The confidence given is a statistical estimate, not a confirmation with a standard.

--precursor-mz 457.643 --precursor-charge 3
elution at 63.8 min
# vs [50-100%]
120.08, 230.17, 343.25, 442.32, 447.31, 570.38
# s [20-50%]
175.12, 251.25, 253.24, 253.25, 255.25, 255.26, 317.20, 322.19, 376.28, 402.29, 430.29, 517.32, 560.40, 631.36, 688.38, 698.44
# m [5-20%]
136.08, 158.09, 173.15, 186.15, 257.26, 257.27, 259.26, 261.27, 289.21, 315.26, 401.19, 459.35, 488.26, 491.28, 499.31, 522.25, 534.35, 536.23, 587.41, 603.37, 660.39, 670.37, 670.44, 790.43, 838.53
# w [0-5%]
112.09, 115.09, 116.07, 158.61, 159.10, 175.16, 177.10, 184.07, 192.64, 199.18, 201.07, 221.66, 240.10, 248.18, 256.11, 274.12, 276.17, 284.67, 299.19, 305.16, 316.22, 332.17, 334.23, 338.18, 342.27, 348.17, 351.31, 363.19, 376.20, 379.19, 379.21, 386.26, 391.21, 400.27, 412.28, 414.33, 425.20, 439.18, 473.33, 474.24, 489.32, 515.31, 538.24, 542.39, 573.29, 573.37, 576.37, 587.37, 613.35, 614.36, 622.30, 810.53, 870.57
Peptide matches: {"[+229.1629]-IVQQLLAK[+229.1629]": "99%"}
Explained intensity: 37%
Cleavages seen: 7 of 7
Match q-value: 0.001
Protein's organism: Pisum sativum
Observed mass: 1369.907 Da
Annotated peaks:
- y2, 447.31
- b3, 570.38
- b2, 442.32
- tag ion, 230.17
- b1, 343.25
- y3, 560.40
- y2-NH3, 430.29
- b4, 698.44
- y1, 376.28
- a1, 315.26
- a4, 670.44
- a3, 542.39
- a2, 414.33

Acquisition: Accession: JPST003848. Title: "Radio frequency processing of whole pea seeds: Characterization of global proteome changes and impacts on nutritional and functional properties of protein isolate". The biological source of the sample is Lathyrus oleraceus subsp. oleraceus. The sample: material: seed protein isolate. Peptides were generated by digestion with trypsin. Spectra were acquired on Q Exactive.